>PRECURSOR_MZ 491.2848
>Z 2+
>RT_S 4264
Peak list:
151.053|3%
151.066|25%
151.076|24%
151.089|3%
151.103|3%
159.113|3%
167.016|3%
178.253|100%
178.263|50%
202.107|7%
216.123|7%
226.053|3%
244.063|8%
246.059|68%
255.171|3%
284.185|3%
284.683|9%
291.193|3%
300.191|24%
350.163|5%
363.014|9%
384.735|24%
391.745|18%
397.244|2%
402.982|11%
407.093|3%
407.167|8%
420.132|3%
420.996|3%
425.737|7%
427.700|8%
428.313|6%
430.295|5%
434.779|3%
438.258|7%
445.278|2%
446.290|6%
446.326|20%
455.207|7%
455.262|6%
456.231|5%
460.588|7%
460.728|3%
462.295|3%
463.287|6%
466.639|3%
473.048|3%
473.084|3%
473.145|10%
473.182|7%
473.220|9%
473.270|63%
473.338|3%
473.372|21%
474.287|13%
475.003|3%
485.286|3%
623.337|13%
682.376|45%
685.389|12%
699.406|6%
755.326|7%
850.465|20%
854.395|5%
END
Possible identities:
1) SVLPPENIL	90%
Mods: none | Calculated mass: 980.5542 Da | Precursor error: +0.8 ppm | Cleavages seen: 4 of 8 | Protein match: Serum amyloid P-component (APCS, P02743) | Location: 181-189 | Neutral mass: 980.555 Da | Residues the ladder does not order: S1-L3, P5-E6, N7-I8
What each peak is: 159.113 = a2+, 300.191 = b3+, 397.244 = b4+, 623.337 = b6+, 682.376 = y6+, 850.465 = b8+

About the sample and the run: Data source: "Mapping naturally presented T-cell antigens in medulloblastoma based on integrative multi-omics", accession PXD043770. The analysed material came from Homo sapiens. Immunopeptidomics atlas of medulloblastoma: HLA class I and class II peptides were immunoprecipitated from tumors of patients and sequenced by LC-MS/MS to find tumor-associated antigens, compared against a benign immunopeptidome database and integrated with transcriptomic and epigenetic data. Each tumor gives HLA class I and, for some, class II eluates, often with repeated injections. Sample conditions: material: brain tumor tissue; clinical group: medulloblastoma; extract: HLA class I immunoprecipitation (W6/32). The samples were not digested with a protease. The instrument was Orbitrap Fusion Lumos, and the fragmentation method was CID.